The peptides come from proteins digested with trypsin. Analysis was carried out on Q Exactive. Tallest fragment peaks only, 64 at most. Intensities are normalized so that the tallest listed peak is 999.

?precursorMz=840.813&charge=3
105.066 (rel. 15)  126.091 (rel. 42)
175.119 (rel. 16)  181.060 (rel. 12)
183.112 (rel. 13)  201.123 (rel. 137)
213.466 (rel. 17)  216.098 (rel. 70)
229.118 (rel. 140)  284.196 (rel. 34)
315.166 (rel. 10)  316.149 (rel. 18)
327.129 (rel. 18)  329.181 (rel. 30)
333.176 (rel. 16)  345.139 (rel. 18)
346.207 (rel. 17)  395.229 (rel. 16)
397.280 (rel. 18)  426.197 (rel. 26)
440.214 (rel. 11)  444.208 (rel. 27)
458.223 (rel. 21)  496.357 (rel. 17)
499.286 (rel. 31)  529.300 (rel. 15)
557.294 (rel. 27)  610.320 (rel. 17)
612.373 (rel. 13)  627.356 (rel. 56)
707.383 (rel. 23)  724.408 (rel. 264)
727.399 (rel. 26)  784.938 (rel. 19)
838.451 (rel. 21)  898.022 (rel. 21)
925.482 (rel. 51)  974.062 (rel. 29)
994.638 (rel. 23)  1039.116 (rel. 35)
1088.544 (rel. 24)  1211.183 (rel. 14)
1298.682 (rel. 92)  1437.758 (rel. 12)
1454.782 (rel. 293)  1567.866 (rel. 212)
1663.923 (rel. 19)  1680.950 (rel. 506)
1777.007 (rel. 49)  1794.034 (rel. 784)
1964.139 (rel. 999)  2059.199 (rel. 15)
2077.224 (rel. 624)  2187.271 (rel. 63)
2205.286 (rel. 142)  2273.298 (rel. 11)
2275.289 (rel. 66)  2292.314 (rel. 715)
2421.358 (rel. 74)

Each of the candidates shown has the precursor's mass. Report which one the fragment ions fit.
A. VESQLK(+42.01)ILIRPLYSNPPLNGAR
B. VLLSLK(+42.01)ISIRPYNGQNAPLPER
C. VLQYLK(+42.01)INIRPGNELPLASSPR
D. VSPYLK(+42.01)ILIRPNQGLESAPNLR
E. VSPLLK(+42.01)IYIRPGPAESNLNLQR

A, namely VESQLK(+42.01)ILIRPLYSNPPLNGAR.

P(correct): 99%
Marked peaks: {"y17": 1964.139, "y16": 1794.034, "y20": 2292.314, "y18": 2077.224, "y15": 1680.950, "y13": 1454.782, "y7": 724.408, "y14": 1567.866, "y19": 2205.286, "b2": 229.118, "a2": 201.123, "y12": 1298.682, "y21": 2421.358, "internal SQ": 216.098, "b20": 2275.289, "y19-H2O": 2187.271, "y6": 627.356, "y9": 925.482, "y16-NH3": 1777.007, "immonium K(ac)-NH3": 126.091, "y18(2+)": 1039.116, "internal LK(+42.01)": 284.196, "internal SQLK(+42.01)": 499.286, "internal SQL": 329.181, "y17-NH3(2+)": 974.062, "b4": 444.208, "b5": 557.294, "b6": 727.399, "b4-H2O": 426.197, "y10": 1088.544, "y7-NH3": 707.383, "y8": 838.451, "internal ESQL": 458.223, "y15-NH3": 1663.923, "b3": 316.149, "internal LK(+42.01)I": 397.280, "internal ESQ": 345.139, "internal ESQ-H2O": 327.129, "internal ILIR": 496.357, "y1": 175.119, "a5": 529.300, "y18-H2O": 2059.199, "y21(2+)": 1211.183, "y13-NH3": 1437.758}